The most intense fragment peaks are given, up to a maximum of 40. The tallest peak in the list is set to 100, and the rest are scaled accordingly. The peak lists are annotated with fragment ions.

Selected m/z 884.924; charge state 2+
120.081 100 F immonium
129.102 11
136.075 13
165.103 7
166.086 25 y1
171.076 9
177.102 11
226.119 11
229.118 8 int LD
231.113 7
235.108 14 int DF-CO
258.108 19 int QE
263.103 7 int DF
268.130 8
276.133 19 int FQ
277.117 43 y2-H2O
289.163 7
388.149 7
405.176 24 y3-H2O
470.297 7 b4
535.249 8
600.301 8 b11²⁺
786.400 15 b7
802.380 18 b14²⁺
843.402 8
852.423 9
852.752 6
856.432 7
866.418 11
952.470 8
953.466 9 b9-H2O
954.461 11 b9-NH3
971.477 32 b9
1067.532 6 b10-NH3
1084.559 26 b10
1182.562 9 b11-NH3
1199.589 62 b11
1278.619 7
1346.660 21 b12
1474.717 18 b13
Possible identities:
- KLDLNSDGQLDFQEF (99%)
PTMs: none
Elemental formula: C78H117N19O28
Bonds covered: 8 of 14
Neutral mass: 1767.833 Da
Residues the ladder does not order: K1-L4, N5-D7, G8-Q9

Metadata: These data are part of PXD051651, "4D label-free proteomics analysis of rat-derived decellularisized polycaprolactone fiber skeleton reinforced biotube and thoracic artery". Sample species: Rattus norvegicus. The study profiles the proteins in two decellularized rat-derived scaffolds to judge their capacity to induce vascular regeneration as vascular grafts. It compares a decellularized polycaprolactone fiber skeleton reinforced biotube with decellularized thoracic artery using label-free proteomics. Decellularized scaffolds trypsin-digested; peptides separated on EASY-nLC 1000 nano-UHPLC, NSI ionization, analysed label-free (4D) on Orbitrap Exploris 480. Sample conditions: material: decellularized polycaprolactone fiber reinforced biotube. The sample was digested using trypsin. Fragmentation by HCD.